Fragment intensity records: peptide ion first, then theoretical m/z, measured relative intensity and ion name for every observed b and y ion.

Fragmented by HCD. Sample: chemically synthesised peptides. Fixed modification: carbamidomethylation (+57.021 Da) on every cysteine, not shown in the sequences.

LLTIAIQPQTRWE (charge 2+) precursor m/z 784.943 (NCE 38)
148.060: 2 (y1)
227.175: 57 (b2)
328.223: 44 (b3)
334.140: 5 (y2)
408.704: 2 (y6++)
441.307: 3 (b4)
490.241: 7 (y3)
512.344: 8 (b5)
591.289: 8 (y4)
625.428: 1 (b6)
719.347: 4 (y5)
816.400: 100 (y6)
944.458: 32 (y7)
1057.542: 38 (y8)
1128.580: 50 (y9)
1241.664: 12 (y10)
1342.711: 16 (y11)
1455.795: 1 (y12)

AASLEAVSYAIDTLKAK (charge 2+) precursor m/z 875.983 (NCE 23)
147.113: 8 (y1)
218.150: 13 (y2)
230.114: 5 (b3)
343.198: 6 (b4)
346.245: 13 (y3)
459.329: 2 (y4)
472.240: 23 (b5)
543.277: 30 (b6)
560.377: 33 (y5)
640.366: 5 (y12++)
642.346: 41 (b7)
675.404: 18 (y6)
704.888: 11 (y13++)
729.378: 13 (b8)
761.430: 12 (y14++)
788.488: 20 (y7)
802.930: 5 (b16++)
804.946: 30 (y15++)
840.464: 4 (y16++)
859.525: 43 (y8)
892.441: 7 (b9)
963.478: 12 (b10)
1022.588: 38 (y9)
1076.562: 7 (b11)
1109.620: 100 (y10)
1191.589: 11 (b12)
1208.688: 35 (y11)
1279.726: 35 (y12)
1292.637: 2 (b13)
1408.768: 13 (y13)
1604.853: 2 (b16)

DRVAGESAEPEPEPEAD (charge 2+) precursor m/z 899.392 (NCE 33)
134.045: 4 (y1)
205.082: 4 (y2)
272.135: 2 (b2)
334.124: 4 (y3)
371.204: 1 (b3)
431.177: 100 (y4)
442.241: 3 (b4)
458.212: 1 (b9++)
499.262: 2 (b5)
506.738: 1 (b10++)
560.220: 1 (y5)
571.260: 1 (b11++)
619.786: 1 (b12++)
628.305: 8 (b6)
657.273: 23 (y6)
684.307: 1 (b13++)
715.337: 3 (b7)
732.834: 1 (b14++)
786.374: 7 (b8)
832.874: 1 (b16++)
883.368: 9 (y8)
915.417: 48 (b9)
1012.469: 3 (b10)
1141.512: 50 (b11)
1238.565: 2 (b12)
1367.607: 43 (b13)
1593.703: 1 (b15)

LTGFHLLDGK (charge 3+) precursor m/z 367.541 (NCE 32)
147.113: 24 (y1)
204.134: 100 (y2)
215.139: 10 (b2)
319.161: 23 (y3)
341.698: 46 (y6++)
432.245: 24 (y4)
443.743: 21 (y8++)
494.267: 26 (y9++)
545.329: 38 (y5)
556.288: 19 (b5)
669.372: 11 (b6)
682.388: 30 (y6)

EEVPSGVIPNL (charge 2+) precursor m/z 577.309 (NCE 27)
132.102: 13 (y1)
246.145: 13 (y2)
259.092: 20 (b2)
343.198: 100 (y3)
358.161: 8 (b3)
456.282: 12 (y4)
698.336: 17 (b7)
796.456: 23 (y8)
811.420: 33 (b8)

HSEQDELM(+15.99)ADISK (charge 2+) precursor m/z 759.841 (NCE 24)
147.113: 20 (y1)
225.098: 100 (b2)
234.145: 75 (y2)
347.229: 47 (y3)
354.141: 20 (b3)
420.180: 2 (b7++)
462.256: 14 (y4)
482.199: 16 (b4)
493.698: 18 (b8++)
529.216: 4 (b9++)
533.293: 20 (y5)
583.274: 3 (y10++)
586.730: 15 (b10++)
597.226: 28 (b5)
643.272: 2 (b11++)
680.328: 13 (y6)
686.788: 10 (b12++)
691.311: 8 (y12++)
726.269: 17 (b6)
793.412: 13 (y7)
839.353: 18 (b7)
922.455: 18 (y8)
986.388: 9 (b8)
1037.482: 12 (y9)
1057.426: 7 (b9)
1165.541: 11 (y10)
1172.452: 31 (b10)
1285.536: 22 (b11)
1294.583: 34 (y11)
1372.568: 9 (b12)
1381.615: 32 (y12)

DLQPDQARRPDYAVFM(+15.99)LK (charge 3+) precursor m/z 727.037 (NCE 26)
147.113: 10 (y1)
229.118: 5 (b2)
260.197: 7 (y2)
357.177: 6 (b3)
407.232: 2 (y3)
454.230: 1 (b4)
540.781: 5 (b9++)
554.301: 1 (y4)
569.257: 1 (b5)
589.307: 3 (b10++)
628.329: 1 (y10++)
646.821: 38 (b11++)
706.379: 100 (y11++)
724.406: 1 (y6)
728.352: 1 (b12++)
741.898: 1 (y12++)
763.871: 2 (b13++)
805.927: 13 (y13++)
813.405: 13 (b14++)
886.939: 17 (b15++)
887.470: 16 (y7)
911.967: 8 (y15++)
924.453: 1 (b8)
960.457: 16 (b16++)
975.996: 1 (y16++)
1002.496: 1 (y8)
1016.999: 10 (b17++)
1099.549: 2 (y9)

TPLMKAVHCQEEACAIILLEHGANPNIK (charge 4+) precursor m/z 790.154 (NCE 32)
147.113: 62 (y1)
199.108: 59 (b2)
260.197: 30 (y2)
312.192: 62 (b3)
374.240: 8 (y3)
425.730: 59 (y8++)
439.749: 11 (b8++)
443.232: 24 (b4)
471.293: 69 (y4)
490.251: 12 (y9++)
519.765: 15 (b9++)
546.793: 23 (y10++)
571.327: 10 (b5)
583.794: 17 (b10++)
585.336: 13 (y5)
603.336: 32 (y11++)
642.364: 18 (b6)
648.315: 30 (b11++)
656.373: 20 (y6)
659.878: 26 (y12++)
712.837: 29 (b12++)
713.394: 100 (y7)
716.420: 15 (y13++)
741.433: 12 (b7)
748.355: 36 (b13++)
806.395: 22 (y21+++)
828.371: 30 (b14++)
831.953: 18 (y15++)
850.453: 89 (y8)
858.427: 16 (b23+++)
863.889: 97 (b15++)
867.472: 17 (y16++)
878.492: 23 (b8)
896.442: 20 (b24+++)
905.795: 18 (y24+++)
920.431: 65 (b16++)
931.993: 16 (y17++)
949.475: 30 (y25+++)
976.973: 25 (b17++)
979.496: 75 (y9)
996.515: 18 (y18++)
1060.544: 15 (y19++)
1092.580: 47 (y10)
1205.664: 32 (y11)
1318.748: 21 (y12)

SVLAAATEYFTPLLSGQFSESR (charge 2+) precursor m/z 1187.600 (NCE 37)
175.119: 15 (y1)
187.108: 39 (b2)
262.151: 32 (y2)
300.192: 49 (b3)
371.229: 25 (b4)
391.194: 5 (y3)
442.266: 16 (b5)
478.226: 12 (y4)
513.303: 6 (b6)
614.351: 3 (b7)
625.294: 9 (y5)
743.393: 3 (b8)
753.353: 5 (y6)
810.374: 17 (y7)
897.406: 36 (y8)
906.457: 3 (b9)
1010.490: 12 (y9)
1123.574: 4 (y10)
1220.627: 100 (y11)
1321.675: 33 (y12)
1468.743: 36 (y13)
1631.806: 28 (y14)
1760.849: 6 (y15)
1861.897: 7 (y16)
1932.934: 3 (y17)

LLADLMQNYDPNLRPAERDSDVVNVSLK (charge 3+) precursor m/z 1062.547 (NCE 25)
147.113: 2 (y1)
227.175: 3 (b2)
260.197: 1 (y2)
347.229: 2 (y3)
413.239: 2 (b4)
446.297: 1 (y4)
560.340: 1 (y5)
616.336: 1 (y11++)
657.364: 1 (b6)
758.477: 1 (y7)
1005.042: 19 (y18++)
1062.529: 100 (b9)
1062.556: 100 (y19++)
1113.552: 1 (b19++)
1144.088: 1 (y20++)
1177.556: 5 (b10)
1201.109: 1 (y21++)
1214.582: 2 (b21++)
1265.138: 1 (y22++)
1313.650: 1 (b23++)
1330.658: 2 (y23++)
1370.672: 3 (b24++)
1387.201: 1 (y24++)
1420.206: 1 (b25++)
1463.722: 2 (b26++)
1480.233: 2 (y26++)
1520.264: 1 (b27++)

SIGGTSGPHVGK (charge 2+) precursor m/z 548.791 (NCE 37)
147.113: 6 (y1)
201.123: 35 (b2)
204.134: 21 (y2)
258.145: 6 (b3)
297.672: 1 (y6++)
303.203: 14 (y3)
315.166: 1 (b4)
341.188: 3 (y7++)
391.711: 2 (y8++)
416.214: 1 (b5)
420.222: 2 (y9++)
448.733: 5 (y10++)
505.275: 1 (y11++)
537.314: 17 (y5)
594.336: 13 (y6)
657.320: 3 (b8)
681.368: 22 (y7)
782.416: 9 (y8)
794.379: 4 (b9)
839.437: 11 (y9)
893.448: 1 (b10)
896.458: 100 (y10)

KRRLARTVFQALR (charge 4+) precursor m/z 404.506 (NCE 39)
175.119: 100 (y1)
221.156: 4 (b3++)
261.180: 4 (b6+++)
285.203: 2 (b2)
288.203: 19 (y2)
294.863: 2 (b7+++)
313.216: 3 (b5++)
327.886: 2 (b8+++)
359.240: 37 (y3)
376.909: 4 (b9+++)
419.595: 14 (b10+++)
443.274: 3 (b11+++)
444.274: 2 (y11+++)
487.299: 21 (y4)
531.314: 2 (y9++)
564.859: 11 (b9++)
587.856: 3 (y10++)
628.889: 5 (b10++)
634.367: 11 (y5)
733.436: 2 (y6)